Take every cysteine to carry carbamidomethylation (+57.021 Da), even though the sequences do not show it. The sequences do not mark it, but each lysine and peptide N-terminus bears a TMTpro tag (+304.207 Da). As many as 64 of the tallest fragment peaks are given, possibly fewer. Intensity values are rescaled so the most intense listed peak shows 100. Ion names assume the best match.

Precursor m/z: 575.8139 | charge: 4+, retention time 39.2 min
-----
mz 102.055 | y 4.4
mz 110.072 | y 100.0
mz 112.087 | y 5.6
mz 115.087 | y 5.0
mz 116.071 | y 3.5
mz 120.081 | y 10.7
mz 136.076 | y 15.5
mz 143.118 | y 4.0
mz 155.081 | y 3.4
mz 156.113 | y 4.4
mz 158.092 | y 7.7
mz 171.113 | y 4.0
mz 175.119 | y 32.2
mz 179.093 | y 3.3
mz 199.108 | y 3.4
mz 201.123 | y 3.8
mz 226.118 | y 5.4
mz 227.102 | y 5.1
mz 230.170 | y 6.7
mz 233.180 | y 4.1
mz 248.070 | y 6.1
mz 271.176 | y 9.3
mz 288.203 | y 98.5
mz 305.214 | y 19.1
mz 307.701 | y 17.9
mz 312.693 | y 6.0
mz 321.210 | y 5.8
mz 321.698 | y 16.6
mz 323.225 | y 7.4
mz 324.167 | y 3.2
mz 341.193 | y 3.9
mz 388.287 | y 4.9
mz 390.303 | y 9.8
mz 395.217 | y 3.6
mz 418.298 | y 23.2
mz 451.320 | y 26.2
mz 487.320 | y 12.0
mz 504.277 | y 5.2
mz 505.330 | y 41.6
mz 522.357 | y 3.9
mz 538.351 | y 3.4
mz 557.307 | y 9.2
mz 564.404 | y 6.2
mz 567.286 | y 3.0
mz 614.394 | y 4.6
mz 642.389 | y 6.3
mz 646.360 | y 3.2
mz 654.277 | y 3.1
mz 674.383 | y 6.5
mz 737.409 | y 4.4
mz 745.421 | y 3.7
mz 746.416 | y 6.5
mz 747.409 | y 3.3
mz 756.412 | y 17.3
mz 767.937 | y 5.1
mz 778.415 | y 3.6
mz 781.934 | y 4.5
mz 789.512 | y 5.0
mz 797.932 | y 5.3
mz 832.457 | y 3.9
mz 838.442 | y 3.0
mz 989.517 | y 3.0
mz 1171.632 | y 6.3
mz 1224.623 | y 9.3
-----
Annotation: y1 +R 175.119 | y2 +L 288.203 | y4 +TD 504.277 | y6 +VA 674.383 | y7 +A 745.421 | y8 +S 832.457 | y11 +PEL 1171.632 | y14(2+) +PSR 756.412 | b1 +I 418.298 | b2 +S 505.330 | b3 +H 642.389 | b3(2+) 321.698 | b4(2+) +M[Oxidation] 395.217 | b11(2+) 778.415 | y1-17 158.092 | y2-17 271.176 | y5-18 557.307 | y14-18(2+) 747.409 | b2-18 487.320 | b3-18(2+) 312.693 | a1 390.303 | a3 614.394 | internal AV-28 143.118 | internal AV 171.113 | internal PE-28 199.108 | internal LS 201.123 | internal PE 227.102 | internal PSR 341.193 | internal PSRPE 567.286 | imm(E) 102.055 | imm(H) 110.072 | imm(R-17) 112.087 | intact tag 305.214
Assignment: ISHM[Oxidation]PSRPELSAVATDLR, confident, 99%
PTMs: oxidation on M4; Chemical formula: C92[13C]7H167N27[15N]2O31S; Mass error: -0.6 ppm; Intensity explained: 71%; Bond coverage: 11 of 17; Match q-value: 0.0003; From protein: Rho-related GTP-binding protein RhoE (RND3, P61587); Residues: 217-234; Species: Homo sapiens; Order taken from the database: P5-R7, P8-L10, V13-A14, T15-D16

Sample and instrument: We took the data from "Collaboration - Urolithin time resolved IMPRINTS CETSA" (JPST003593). Sample origin: Homo sapiens. Sample conditions: strain: HEK293; material: cells; fraction: 8. The enzyme used for digestion was trypsin. The instrument was Q Exactive, and the fragmentation method was HCD.